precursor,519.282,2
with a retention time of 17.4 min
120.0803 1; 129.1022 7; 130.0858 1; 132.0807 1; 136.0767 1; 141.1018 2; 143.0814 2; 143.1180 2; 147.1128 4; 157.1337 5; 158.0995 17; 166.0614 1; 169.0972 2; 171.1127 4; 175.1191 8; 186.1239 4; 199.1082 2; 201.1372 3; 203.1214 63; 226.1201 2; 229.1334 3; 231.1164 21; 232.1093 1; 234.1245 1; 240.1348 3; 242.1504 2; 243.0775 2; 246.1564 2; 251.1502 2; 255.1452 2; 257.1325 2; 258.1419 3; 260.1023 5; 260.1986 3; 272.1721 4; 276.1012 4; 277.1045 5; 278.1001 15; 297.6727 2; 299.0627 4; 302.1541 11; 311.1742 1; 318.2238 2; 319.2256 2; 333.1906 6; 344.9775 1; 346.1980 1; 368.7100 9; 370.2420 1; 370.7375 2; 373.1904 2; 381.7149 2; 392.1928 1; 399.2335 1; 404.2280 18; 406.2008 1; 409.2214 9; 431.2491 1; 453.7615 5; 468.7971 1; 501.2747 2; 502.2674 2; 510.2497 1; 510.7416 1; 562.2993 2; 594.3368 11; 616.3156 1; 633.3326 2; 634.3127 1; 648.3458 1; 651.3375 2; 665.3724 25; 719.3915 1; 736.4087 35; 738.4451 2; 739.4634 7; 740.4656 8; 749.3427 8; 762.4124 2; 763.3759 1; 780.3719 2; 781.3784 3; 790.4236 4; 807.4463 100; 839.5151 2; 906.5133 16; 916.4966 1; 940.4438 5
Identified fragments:
| m/z | ion |
|---|---|
| 175.12 | y1 +R |
| 246.16 | y2 +A |
| 409.22 | y3 +Y |
| 594.34 | y4 +K(cam) |
| 297.67 | y4(2+) |
| 665.37 | y5 +A |
| 333.19 | y5(2+) |
| 736.41 | y6 +A |
| 368.71 | y6(2+) |
| 807.45 | y7 +A |
| 404.23 | y7(2+) |
| 906.51 | y8 +V |
| 453.76 | y8(2+) |
| 231.12 | b2 +MV |
| 302.15 | b3 +A |
| 373.19 | b4 +A |
| 392.19 | y3-NH3 |
| 648.35 | y5-NH3 |
| 719.39 | y6-NH3 |
| 790.42 | y7-NH3 |
| 203.12 | a2 |
| 143.08 | internal-AA |
| 143.12 | internal-VA-CO |
| 171.11 | internal-VA |
| 242.15 | internal-VAA |
| 399.23 | internal-AAAK(cam) |
| 136.08 | imm(Y) |
Best candidate: MVAAAK(cam)YAR
P(correct): 90%
Bond coverage: 8 of 8
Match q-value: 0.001
Taxon: Mus musculus
Neutral mass: 1036.549 Da
Stretches of unproven order: none

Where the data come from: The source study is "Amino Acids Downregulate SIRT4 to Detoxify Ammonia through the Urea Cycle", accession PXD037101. organism=Mus musculus. The sample: material: liver; extract: carbamyl-lysine peptide immunoenrichment. For digestion, trypsin was used. The mass spectrometer used was Orbitrap Fusion Lumos, with HCD as the fragmentation method.